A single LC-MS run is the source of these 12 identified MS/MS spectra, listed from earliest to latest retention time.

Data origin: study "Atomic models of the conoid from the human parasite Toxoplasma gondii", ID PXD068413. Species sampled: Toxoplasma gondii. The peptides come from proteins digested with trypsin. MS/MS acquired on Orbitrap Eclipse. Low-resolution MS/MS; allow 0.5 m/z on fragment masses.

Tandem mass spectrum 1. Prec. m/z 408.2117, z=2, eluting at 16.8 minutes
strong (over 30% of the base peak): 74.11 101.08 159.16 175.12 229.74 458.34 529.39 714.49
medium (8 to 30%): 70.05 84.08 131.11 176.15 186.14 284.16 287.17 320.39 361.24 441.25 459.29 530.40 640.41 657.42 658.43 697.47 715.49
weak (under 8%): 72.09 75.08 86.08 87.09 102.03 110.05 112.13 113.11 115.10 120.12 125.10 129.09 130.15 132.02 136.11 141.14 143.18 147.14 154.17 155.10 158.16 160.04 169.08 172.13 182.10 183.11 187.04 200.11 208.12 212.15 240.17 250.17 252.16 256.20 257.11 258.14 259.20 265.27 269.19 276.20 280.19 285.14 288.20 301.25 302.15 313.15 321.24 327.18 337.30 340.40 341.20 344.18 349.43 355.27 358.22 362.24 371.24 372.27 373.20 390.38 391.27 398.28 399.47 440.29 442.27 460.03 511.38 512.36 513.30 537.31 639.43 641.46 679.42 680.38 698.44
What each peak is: 175.12 -> y1+ +R, 361.24 -> y2+ +W, 458.34 -> y3+ +P, 529.39 -> y4+ +A, 657.42 -> y5+ +Q, 714.49 -> y6+ +G, 287.17 -> b3+ +TGQ, 358.22 -> b4+ +A, 158.16 -> y1-NH3+, 440.29 -> y3-H2O+, 441.25 -> y3-NH3+, 512.36 -> y4-NH3+, 640.41 -> y5-NH3+, 697.47 -> y6-NH3+, 141.14 -> b2-H2O+, 269.19 -> b3-H2O+, 74.11 -> a1+, 131.11 -> a2+, 259.20 -> a3+, 70.05 -> Imm-P, 362.24 -> y2+ 13C, 442.27 -> y3-NH3+ 13C, 459.29 -> y3+ 13C, 513.30 -> y4-NH3+ 13C, 530.40 -> y4+ 13C, 658.43 -> y5+ 13C, 698.44 -> y6-NH3+ 13C, 715.49 -> y6+ 13C
Putative IDs:
1. TGQAPWR [near certain]
Precursor mass error: +0.3 ppm | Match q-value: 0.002

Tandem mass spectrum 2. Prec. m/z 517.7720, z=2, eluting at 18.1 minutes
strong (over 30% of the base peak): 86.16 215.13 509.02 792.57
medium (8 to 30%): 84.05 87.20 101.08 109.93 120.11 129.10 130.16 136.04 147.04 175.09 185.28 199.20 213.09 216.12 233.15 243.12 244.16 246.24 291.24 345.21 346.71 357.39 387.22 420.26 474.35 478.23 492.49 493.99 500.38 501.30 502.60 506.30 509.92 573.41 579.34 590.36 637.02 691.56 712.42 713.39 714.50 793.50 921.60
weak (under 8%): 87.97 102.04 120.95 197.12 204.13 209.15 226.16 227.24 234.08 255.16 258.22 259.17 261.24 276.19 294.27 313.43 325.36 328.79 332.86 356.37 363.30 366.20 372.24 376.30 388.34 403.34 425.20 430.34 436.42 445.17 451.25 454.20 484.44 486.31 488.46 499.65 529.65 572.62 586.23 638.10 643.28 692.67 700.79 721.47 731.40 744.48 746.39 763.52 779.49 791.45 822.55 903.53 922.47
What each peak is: 147.04 -> y1+ +K, 204.13 -> y2+ +G, 291.24 -> y3+ +S, 420.26 -> y4+ +E, 590.36 -> y6+ +GL, 691.56 -> y7+ +T, 792.57 -> y8+ +T, 921.60 -> y9+ +E, 243.12 -> b2+ +IE, 744.48 -> b7+, 129.10 -> y1-H2O+, 403.34 -> y4-NH3+, 573.41 -> y6-NH3+, 903.53 -> y9-H2O+, 484.44 -> b5-H2O+, 215.13 -> a2+, 509.02 -> prec-H2O++, 692.67 -> y7+ 13C, 793.50 -> y8+ 13C, 922.47 -> y9+ 13C
Putative IDs:
1. IETTGLESGK [near certain]
Precursor mass error: +0.3 ppm | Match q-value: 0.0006

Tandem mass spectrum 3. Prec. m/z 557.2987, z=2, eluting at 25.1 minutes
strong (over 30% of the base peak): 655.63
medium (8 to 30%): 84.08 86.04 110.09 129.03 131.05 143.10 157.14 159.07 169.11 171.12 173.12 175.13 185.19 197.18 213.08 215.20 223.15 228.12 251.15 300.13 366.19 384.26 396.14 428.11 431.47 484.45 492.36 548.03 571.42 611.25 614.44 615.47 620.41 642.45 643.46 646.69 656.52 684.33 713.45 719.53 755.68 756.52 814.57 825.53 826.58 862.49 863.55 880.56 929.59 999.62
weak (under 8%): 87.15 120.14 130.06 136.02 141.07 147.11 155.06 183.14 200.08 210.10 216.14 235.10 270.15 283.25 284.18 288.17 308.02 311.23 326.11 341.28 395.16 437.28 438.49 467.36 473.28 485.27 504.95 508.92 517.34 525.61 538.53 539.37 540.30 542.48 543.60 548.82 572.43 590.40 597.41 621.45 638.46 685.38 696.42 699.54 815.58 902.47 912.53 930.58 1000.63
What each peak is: 175.13 -> y1+ +R, 288.17 -> y2+ +L, 484.45 -> y4+ +PV, 571.42 -> y5+ +S, 642.45 -> y6+ +A, 713.45 -> y7+ +A, 814.57 -> y8+ +T, 929.59 -> y9+ +D, 185.19 -> b2+ +SP, 300.13 -> b3+ +D, 826.58 -> b9+, 270.15 -> y2-H2O+, 467.36 -> y4-NH3+, 696.42 -> y7-NH3+, 912.53 -> y9-NH3+, 157.14 -> a2+ or y1-H2O+, 86.04 -> Imm-L/I, 572.43 -> y5+ 13C, 643.46 -> y6+ 13C, 815.58 -> y8+ 13C, 930.58 -> y9+ 13C
Putative IDs:
1. SPDTAASPVLR [near certain]
Precursor mass error: +0.2 ppm | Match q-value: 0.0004

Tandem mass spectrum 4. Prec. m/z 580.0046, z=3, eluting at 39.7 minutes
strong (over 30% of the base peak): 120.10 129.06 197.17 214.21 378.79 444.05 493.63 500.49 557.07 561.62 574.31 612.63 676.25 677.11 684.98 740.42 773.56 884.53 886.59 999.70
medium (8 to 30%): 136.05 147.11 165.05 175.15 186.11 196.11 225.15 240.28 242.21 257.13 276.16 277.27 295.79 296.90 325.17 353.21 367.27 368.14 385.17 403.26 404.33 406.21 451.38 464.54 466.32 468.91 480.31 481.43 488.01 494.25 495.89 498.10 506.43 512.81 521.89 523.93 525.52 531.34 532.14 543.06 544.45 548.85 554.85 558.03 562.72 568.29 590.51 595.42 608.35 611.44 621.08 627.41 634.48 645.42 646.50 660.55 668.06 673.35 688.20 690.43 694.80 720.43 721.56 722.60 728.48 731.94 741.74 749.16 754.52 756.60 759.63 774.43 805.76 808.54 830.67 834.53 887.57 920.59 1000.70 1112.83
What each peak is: 175.15 -> y1+ +R, 403.26 -> y3+ +VE, 531.34 -> y4+ +K, 645.42 -> y5+ +N, 773.56 -> y6+ +Q, 886.59 -> y7+ +L, 444.05 -> y7++, 999.70 -> y8+ +L, 500.49 -> y8++, 1112.83 -> y9+ +I, 557.07 -> y9++, 621.08 -> y10++ +Q, 684.98 -> y11++ +Q, 749.16 -> y12++ +Q, 805.76 -> y13++ +I, 242.21 -> b2+ +QI, 627.41 -> y5-H2O+, 225.15 -> b2-NH3+, 353.21 -> b3-NH3+, 480.31 -> b4-H2O+, 608.35 -> b5-H2O+, 214.21 -> a2+, 574.31 -> prec-H2O+++, 774.43 -> y6+ 13C, 887.57 -> y7+ 13C, 1000.70 -> y8+ 13C
Putative IDs:
1. QIQQQILLQNKVER [near certain]
Precursor mass error: +1.3 ppm | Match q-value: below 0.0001

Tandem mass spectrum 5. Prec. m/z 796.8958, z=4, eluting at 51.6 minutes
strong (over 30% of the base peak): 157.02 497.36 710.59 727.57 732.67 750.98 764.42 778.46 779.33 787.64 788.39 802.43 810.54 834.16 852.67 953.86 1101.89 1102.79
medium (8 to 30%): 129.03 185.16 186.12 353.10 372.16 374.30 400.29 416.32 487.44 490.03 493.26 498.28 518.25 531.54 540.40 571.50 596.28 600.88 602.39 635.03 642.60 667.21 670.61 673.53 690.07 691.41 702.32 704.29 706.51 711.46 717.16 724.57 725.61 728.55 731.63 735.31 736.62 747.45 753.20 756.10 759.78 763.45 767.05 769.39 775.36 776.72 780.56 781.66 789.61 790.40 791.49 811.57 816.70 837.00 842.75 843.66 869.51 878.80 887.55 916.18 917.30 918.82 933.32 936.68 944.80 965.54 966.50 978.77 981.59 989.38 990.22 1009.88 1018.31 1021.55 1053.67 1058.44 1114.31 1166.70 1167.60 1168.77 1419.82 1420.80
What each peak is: 416.32 -> y4+, 727.57 -> y7+ +PTI, 710.59 -> y14++, 852.67 -> y17++ +ANV, 953.86 -> y19++ +SD, 1009.88 -> y20++ +L, 353.10 -> b3+ +VRP, 810.54 -> b8+, 540.40 -> b11++ +PAT, 1166.70 -> b12+ +S, 834.16 -> b17++, 989.38 -> b20++ +VPN, 157.02 -> y1-H2O+, 493.26 -> b5-H2O+, 1419.82 -> y14+ or b29-H2O++, 728.55 -> y7+ 13C, 811.57 -> b8+ 13C
Putative IDs:
1. VRPTGPSDPATSLSDANVPNAGTHDPTISPGR [very likely]
Precursor mass error: -0.1 ppm | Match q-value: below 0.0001

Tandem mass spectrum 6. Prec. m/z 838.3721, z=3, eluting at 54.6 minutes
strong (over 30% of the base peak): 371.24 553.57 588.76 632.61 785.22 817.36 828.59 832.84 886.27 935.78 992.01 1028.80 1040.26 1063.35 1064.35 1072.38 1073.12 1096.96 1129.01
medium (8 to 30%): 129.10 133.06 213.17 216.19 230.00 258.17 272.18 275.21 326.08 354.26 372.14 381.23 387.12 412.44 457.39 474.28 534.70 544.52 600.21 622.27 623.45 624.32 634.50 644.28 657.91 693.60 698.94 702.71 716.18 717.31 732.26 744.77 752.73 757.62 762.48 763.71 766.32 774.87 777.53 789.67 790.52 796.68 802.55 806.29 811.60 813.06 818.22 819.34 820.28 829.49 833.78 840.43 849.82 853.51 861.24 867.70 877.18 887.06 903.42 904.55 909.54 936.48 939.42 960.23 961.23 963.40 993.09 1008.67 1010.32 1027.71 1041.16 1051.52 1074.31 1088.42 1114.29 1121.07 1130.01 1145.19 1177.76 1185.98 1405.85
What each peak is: 275.21 -> y2+ +QK, 903.42 -> y7+, 960.23 -> y8+ +G, 632.61 -> y10++ +FR, 828.59 -> y13++ +NYD, 886.27 -> y14++ +D, 935.78 -> y15++ +V, 992.01 -> y16++ +L, 1072.38 -> y17++ +C(+57.02), 1129.01 -> y18++ +L, 785.22 -> y19+++ +P, 371.24 -> b3+ +C(+57.02)PL, 644.28 -> b5+ +C(+57.02)L, 777.53 -> b12++, 1051.52 -> b17++, 840.43 -> b7-H2O+, 133.06 -> a1+, 230.00 -> a2+, 258.17 -> b2+ or y2-NH3+, 372.14 -> b3+ 13C
Putative IDs:
1. C(+57.02)PLC(+57.02)LVDNYDFRGETNM(+15.99)HQK [near certain]
Precursor mass error: +0.4 ppm | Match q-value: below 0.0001

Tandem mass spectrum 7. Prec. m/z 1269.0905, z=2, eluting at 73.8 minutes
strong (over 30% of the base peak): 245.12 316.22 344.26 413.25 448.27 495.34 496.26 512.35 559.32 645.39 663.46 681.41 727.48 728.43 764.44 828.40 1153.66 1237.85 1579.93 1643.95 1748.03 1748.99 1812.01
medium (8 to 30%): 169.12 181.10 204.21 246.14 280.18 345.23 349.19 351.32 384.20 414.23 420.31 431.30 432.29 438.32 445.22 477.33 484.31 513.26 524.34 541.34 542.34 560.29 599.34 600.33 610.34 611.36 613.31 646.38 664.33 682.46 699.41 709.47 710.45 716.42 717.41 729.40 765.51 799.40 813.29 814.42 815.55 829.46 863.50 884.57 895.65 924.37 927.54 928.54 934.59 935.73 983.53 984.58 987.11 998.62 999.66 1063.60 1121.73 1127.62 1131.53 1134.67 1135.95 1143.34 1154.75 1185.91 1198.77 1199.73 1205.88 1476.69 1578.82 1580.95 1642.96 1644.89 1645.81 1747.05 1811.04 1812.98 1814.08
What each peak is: 204.21 -> y2+ +GK, 351.32 -> y3+ +F, 438.32 -> y4+ +S, 495.34 -> y5+ +G, 610.34 -> y6+ +D, 681.41 -> y7+ +A, 828.40 -> y8+ +M(+15.99), 927.54 -> y9+ +V, 998.62 -> y10+ +A, 1127.62 -> y11+ +E, 1642.96 -> y16+, 1811.04 -> y18+ +PA, 169.12 -> b2+ +PA, 413.25 -> b4+ +PM(+15.99), 512.35 -> b5+ +V, 599.34 -> b6+ +S, 727.48 -> b7+ +Q, 895.65 -> b9+ +PA, 1063.60 -> b11+ +PA, 420.31 -> y4-H2O+, 477.33 -> y5-H2O+, 709.47 -> b7-H2O+, 484.31 -> a5+, 699.41 -> a7+, 414.23 -> b4+ 13C, 682.46 -> y7+ 13C, 829.46 -> y8+ 13C
Putative IDs:
1. PAPM(+15.99)VSQPAPAFEAEAVM(+15.99)ADGSFGK [near certain]
Precursor mass error: +2.0 ppm | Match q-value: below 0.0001

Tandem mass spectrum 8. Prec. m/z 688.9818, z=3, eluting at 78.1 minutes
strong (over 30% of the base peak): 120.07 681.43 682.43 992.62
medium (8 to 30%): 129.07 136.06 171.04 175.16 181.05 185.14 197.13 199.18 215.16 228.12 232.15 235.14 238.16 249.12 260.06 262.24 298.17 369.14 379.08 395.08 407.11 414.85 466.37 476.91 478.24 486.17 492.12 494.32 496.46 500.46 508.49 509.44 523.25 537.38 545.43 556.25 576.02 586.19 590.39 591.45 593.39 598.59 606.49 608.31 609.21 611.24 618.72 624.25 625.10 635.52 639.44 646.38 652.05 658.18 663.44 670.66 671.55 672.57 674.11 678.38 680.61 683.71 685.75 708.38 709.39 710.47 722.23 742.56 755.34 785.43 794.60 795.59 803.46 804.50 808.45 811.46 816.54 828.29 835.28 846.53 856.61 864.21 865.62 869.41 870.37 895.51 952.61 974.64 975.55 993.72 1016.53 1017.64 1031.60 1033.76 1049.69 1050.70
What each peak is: 175.16 -> y1+ +R, 466.37 -> y4+ +SFG, 523.25 -> y5+ +G, 681.43 -> y7+ +GT, 895.51 -> y9+ +TL, 992.62 -> y10+ +P, 1049.69 -> y11+ +G, 494.32 -> b4+, 608.31 -> b5+ +N, 755.34 -> b6+ +F, 869.41 -> b7+ +N, 1016.53 -> b8+ +F, 537.38 -> b9++ +G, 215.16 -> y2-NH3+, 663.44 -> y7-H2O+, 232.15 -> y2+ or a2+, 120.07 -> Imm-F, 682.43 -> y7+ 13C, 870.37 -> b7+ 13C, 993.72 -> y10+ 13C, 1050.70 -> y11+ 13C
Putative IDs:
1. C(+57.02)VM(+15.99)SNFNFGPTLGTGSFGR [near certain]
Precursor mass error: +2.1 ppm | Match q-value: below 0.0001

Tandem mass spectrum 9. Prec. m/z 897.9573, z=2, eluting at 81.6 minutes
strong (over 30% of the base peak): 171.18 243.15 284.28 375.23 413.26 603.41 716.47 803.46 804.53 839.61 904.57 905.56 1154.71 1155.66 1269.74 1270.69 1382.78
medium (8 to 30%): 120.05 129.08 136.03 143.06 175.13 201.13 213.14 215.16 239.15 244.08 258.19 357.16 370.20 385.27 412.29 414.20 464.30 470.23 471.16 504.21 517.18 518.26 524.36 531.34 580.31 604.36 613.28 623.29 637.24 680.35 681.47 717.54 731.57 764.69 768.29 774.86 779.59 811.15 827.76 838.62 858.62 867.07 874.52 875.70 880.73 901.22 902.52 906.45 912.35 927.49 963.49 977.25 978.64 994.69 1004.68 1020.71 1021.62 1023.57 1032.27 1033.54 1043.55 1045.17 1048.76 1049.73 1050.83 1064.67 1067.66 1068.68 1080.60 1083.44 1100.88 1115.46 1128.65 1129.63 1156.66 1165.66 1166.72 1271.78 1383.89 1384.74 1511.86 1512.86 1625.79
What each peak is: 175.13 -> y1+ +R, 375.23 -> y3+ +AE, 504.21 -> y4+ +E, 603.41 -> y5+ +V, 716.47 -> y6+ +I, 803.46 -> y7+ +S, 904.57 -> y8+ +T, 1067.66 -> y9+ +Y, 1154.71 -> y10+ +S, 1269.74 -> y11+ +D, 1382.78 -> y12+ +I, 1511.86 -> y13+ +E, 171.18 -> b2+ +AV, 284.28 -> b3+ +L, 413.26 -> b4+ +E, 385.27 -> a4+, 136.03 -> Imm-Y, 414.20 -> b4+ 13C, 604.36 -> y5+ 13C, 717.54 -> y6+ 13C, 1068.68 -> y9+ 13C, 1155.66 -> y10+ 13C, 1270.69 -> y11+ 13C, 1383.89 -> y12+ 13C, 1512.86 -> y13+ 13C
Putative IDs:
1. AVLEIDSYTSIVEAER [near certain]
Precursor mass error: -2.6 ppm | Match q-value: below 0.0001

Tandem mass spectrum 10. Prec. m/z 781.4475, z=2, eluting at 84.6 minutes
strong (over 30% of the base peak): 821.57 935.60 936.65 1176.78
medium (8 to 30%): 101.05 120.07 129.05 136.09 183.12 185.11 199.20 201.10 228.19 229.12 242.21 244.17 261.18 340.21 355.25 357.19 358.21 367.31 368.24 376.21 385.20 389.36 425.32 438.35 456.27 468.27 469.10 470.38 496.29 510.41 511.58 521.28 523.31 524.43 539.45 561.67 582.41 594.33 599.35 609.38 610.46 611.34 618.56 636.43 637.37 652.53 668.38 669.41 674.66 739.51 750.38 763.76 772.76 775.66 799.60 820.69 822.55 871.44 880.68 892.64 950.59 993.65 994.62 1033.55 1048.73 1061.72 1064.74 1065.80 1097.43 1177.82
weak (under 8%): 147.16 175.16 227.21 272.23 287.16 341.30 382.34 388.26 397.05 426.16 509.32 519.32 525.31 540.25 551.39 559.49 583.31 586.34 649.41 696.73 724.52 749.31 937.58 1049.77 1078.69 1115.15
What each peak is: 175.16 -> y1+ +R, 668.38 -> y5+, 739.51 -> y6+ +A, 935.60 -> y8+ +PV, 1048.73 -> y9+ +L, 1176.78 -> y11+ +GA, 287.16 -> b4+, 724.52 -> b9+, 456.27 -> y3-H2O+, 821.57 -> y7-NH3+, 425.32 -> b6-H2O+, 496.29 -> b7-H2O+, 609.38 -> b8-H2O+, 772.76 -> prec-H2O++, 822.55 -> y7-NH3+ 13C, 936.65 -> y8+ 13C, 1049.77 -> y9+ 13C, 1177.82 -> y11+ 13C
Putative IDs:
1. GTGAVGALPVAPPWIR [near certain]
Precursor mass error: +1.8 ppm | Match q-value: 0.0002

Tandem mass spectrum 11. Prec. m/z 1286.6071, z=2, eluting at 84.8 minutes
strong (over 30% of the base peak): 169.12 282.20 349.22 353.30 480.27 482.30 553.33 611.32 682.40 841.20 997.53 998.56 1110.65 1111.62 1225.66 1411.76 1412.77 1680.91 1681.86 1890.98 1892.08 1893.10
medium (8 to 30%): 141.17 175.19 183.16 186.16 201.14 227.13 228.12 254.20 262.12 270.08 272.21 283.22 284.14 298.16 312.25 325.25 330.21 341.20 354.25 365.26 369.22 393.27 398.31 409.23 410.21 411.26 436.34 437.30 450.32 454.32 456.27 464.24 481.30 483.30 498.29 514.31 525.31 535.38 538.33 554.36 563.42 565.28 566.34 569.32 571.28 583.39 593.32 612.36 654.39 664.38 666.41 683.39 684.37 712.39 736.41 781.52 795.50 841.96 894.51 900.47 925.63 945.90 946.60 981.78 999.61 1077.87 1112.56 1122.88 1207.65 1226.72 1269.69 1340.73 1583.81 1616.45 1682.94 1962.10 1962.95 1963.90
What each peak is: 175.19 -> y1+ +R, 262.12 -> y2+ +S, 349.22 -> y3+ +S, 464.24 -> y4+ +D, 565.28 -> y5+ +T, 712.39 -> y6+ +F, 900.47 -> y8+ +ST, 997.53 -> y9+ +P, 1110.65 -> y10+ +L, 1225.66 -> y11+ +D, 1340.73 -> y12+ +D, 1411.76 -> y13+ +A, 1583.81 -> y15+ +GD, 1680.91 -> y16+ +P, 841.20 -> y16++, 1890.98 -> y18+ +PL, 1962.10 -> y19+ +A, 981.78 -> y19++, 201.14 -> b2+ +EA, 330.21 -> b3+ +E, 498.29 -> b5+ +PA, 611.32 -> b6+ +L, 682.40 -> b7+ +A, 1207.65 -> y11-H2O+, 183.16 -> b2-H2O+, 312.25 -> b3-H2O+, 409.23 -> b4-H2O+, 480.27 -> b5-H2O+, 593.32 -> b6-H2O+, 664.38 -> b7-H2O+, 583.39 -> a6+, 654.39 -> a7+, 410.21 -> b4-H2O+ 13C, 481.30 -> b5-H2O+ 13C, 566.34 -> y5+ 13C, 612.36 -> b6+ 13C, 683.39 -> b7+ 13C, 998.56 -> y9+ 13C, 1111.62 -> y10+ 13C, 1226.72 -> y11+ 13C, 1412.77 -> y13+ 13C, 1681.86 -> y16+ 13C, 1892.08 -> y18+ 13C, 1962.95 -> y19+ 13C
Putative IDs:
1. EAEPALAPLPGDADDLPSTFTDSSR [near certain]
Precursor mass error: +0.8 ppm | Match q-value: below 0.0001

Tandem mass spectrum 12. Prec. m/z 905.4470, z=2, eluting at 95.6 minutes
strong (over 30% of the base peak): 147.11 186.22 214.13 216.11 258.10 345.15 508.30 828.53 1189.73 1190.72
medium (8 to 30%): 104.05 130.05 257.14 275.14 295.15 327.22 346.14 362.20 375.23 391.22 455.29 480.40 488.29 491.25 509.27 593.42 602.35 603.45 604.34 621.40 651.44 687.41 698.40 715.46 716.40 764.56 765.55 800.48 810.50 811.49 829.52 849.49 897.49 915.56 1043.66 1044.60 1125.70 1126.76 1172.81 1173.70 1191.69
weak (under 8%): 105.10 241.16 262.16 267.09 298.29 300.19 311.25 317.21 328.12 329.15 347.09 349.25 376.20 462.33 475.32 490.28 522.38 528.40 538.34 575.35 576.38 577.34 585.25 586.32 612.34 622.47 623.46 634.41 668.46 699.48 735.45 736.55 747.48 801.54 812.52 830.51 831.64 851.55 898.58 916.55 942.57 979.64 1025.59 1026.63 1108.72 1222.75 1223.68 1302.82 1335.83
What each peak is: 147.11 -> y1+ +Q, 275.14 -> y2+ +Q, 362.20 -> y3+ +S, 475.32 -> y4+ +L, 735.45 -> y6+ +M(+15.99)L, 849.49 -> y7+ +N, 1189.73 -> y11+, 1302.82 -> y12+ +L, 214.13 -> b2+ +NV, 345.15 -> b3+ +M, 508.30 -> b4+ +Y, 621.40 -> b5+ +L, 130.05 -> y1-NH3+, 257.14 -> y2-H2O+, 258.10 -> y2-NH3+, 327.22 -> b3-H2O+, 490.28 -> b4-H2O+, 491.25 -> b4-NH3+, 604.34 -> b5-NH3+, 186.22 -> a2+, 317.21 -> a3+, 593.42 -> a5+, 104.05 -> Imm-M, 509.27 -> b4+ 13C, 622.47 -> b5+ 13C, 1190.72 -> y11+ 13C
Putative IDs:
1. NVMYLPSGVNM(+15.99)LLSQQ [near certain]
Precursor mass error: -0.4 ppm | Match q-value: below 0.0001